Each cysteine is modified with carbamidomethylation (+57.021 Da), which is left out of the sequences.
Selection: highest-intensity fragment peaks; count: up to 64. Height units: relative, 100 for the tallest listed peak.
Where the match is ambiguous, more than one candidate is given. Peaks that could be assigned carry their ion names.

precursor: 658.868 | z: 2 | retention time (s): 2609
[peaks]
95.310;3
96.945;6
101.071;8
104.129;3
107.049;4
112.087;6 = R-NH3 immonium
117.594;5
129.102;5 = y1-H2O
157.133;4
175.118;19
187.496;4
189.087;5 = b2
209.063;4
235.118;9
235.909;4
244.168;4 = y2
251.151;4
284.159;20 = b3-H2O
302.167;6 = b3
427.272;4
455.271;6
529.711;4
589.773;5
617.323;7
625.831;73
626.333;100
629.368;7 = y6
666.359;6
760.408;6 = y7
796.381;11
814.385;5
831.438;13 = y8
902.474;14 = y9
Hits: {"STLIAAMSAARPK": "high, 99%"}
Modified residues: none | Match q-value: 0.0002 | Observed mass: 1315.721 Da | Residues the ladder does not order: S1-T2, S8-R11, P12-K13

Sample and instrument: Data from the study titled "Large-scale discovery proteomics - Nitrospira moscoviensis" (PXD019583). The sample material stems from Nitrospira moscoviensis. Sample conditions: run type: fraction series; strain: M-1; genome: NZ_CP011801.1; material: cells; medium: NOB mineral salts medium with nitrite; setting: membrane bioreactor, steady state; extract: soluble protein fraction, high pH reversed-phase fractionated; fraction: high pH fraction 7. Digestion enzyme: trypsin. For these measurements the instrument was Q Exactive.